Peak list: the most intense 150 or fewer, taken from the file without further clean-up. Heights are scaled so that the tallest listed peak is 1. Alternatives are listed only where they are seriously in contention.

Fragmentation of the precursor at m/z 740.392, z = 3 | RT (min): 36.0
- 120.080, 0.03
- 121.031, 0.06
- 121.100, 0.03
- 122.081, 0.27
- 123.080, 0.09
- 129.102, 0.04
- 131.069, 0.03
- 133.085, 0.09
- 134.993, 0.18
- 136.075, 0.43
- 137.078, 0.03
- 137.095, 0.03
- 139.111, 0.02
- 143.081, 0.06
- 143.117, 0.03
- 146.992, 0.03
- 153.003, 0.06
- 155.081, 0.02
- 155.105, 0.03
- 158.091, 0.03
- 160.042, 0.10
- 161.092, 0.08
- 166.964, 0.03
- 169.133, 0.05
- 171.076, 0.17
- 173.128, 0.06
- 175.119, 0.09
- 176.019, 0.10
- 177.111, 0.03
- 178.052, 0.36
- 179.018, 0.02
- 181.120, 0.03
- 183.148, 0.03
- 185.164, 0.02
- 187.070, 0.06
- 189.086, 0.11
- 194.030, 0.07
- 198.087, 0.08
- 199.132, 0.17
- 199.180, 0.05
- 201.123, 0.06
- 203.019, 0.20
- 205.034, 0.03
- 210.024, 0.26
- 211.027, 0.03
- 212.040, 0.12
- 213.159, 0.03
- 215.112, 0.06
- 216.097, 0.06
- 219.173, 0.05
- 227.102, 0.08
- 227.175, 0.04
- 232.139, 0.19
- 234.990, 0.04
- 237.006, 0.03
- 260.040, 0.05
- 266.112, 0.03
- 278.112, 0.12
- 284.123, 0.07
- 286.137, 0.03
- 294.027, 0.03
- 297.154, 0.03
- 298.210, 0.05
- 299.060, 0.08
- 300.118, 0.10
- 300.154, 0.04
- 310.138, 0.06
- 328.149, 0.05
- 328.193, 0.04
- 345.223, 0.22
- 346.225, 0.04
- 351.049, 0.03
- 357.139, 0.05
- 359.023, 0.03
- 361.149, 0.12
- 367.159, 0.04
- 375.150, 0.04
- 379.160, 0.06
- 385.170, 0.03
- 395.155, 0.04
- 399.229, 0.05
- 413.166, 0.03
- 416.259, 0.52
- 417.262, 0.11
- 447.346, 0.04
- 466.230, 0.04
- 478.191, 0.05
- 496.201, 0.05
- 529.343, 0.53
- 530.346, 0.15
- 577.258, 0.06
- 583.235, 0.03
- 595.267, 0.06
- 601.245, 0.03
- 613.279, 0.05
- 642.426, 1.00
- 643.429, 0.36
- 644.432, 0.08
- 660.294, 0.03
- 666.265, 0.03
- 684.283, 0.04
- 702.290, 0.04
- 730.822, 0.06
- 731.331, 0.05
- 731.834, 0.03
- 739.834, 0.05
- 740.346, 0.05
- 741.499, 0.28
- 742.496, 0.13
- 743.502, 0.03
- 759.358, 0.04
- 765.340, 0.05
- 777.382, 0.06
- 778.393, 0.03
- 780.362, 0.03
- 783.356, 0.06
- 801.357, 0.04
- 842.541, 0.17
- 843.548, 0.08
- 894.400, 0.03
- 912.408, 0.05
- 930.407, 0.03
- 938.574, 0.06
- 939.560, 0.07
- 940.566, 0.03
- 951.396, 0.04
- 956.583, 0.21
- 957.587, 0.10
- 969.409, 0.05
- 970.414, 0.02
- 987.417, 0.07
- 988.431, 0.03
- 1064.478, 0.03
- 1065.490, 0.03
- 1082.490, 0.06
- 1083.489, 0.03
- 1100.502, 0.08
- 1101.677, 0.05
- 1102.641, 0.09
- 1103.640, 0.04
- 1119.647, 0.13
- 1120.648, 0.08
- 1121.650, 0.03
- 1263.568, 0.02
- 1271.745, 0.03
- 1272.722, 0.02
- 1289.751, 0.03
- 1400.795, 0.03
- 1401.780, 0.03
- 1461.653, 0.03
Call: STEGPETVEGIYNTVLLAIGR (confidence 99%)
Chemical formula: C97H159N25O34
Monoisotopic mass: 2218.1481 Da
Source protein: Thioredoxin reductase 3 (Txnrd3, Q99MD6)
Protein positions: 426-446
Stretches of unproven order: S1-T2, E3-G4, P5-E6, T14-V15
Fragment annotation:
136.075  Y immonium
137.078  Y immonium 13C
155.081  internal GP
158.091  y1-NH3+
161.092  a2+
171.076  b2-H2O+
173.128  internal TV-CO
175.119  y1+
185.164  internal VL-CO
187.070  internal EG
189.086  b2+
198.087  internal NT-H2O
199.180  internal LL-CO
201.123  internal TV
213.159  internal VL
215.112  y2-NH3+
216.097  internal NT
227.102  internal PE
227.175  internal LL
232.139  y2+
266.112  internal EGP-H2O
278.112  internal YN
284.123  internal EGP
286.137  internal VEG
298.210  internal LLA
300.118  b3-H2O+
300.154  internal EGI
310.138  internal PET-H2O
328.149  internal PET
328.193  y3-NH3+
345.223  y3+
346.225  y3+ 13C
357.139  b4-H2O+
361.149  internal YNT-H2O
375.150  b4+
379.160  internal YNT
385.170  internal TEGP
399.229  y4-NH3+
413.166  internal EGPE
416.259  y4+
417.262  y4+ 13C
529.343  y5+
530.346  y5+ 13C
583.235  b6-H2O+
601.245  b6+
613.279  internal PETVEG
642.426  y6+
643.429  y6+ 13C
644.432  y6+ 13C2
684.283  b7-H2O+
702.290  b7+
801.357  b8+
842.541  y8+
843.548  y8+ 13C
930.407  b9+
938.574  y9-H2O+
939.560  y9-NH3+
940.566  y9-NH3+ 13C
956.583  y9+
957.587  y9+ 13C
969.409  b10-H2O+
970.414  b10-H2O+ 13C
987.417  b10+
1082.490  b11-H2O+
1083.489  b11-H2O+ 13C
1100.502  b11+
1119.647  y10+
1120.648  y10+ 13C
1121.650  y10+ 13C2
1263.568  b12+
1271.745  y12-H2O+
1272.722  y12-NH3+
1289.751  y12+
1400.795  y13-H2O+

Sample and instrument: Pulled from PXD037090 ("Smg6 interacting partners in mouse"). The sample material stems from Mus musculus. The sample: material: testis lysate; treatment: immunoprecipitation with anti-SMG6. The proteins had been digested by trypsin. Fragmentation: HCD; instrument: LTQ Orbitrap Elite.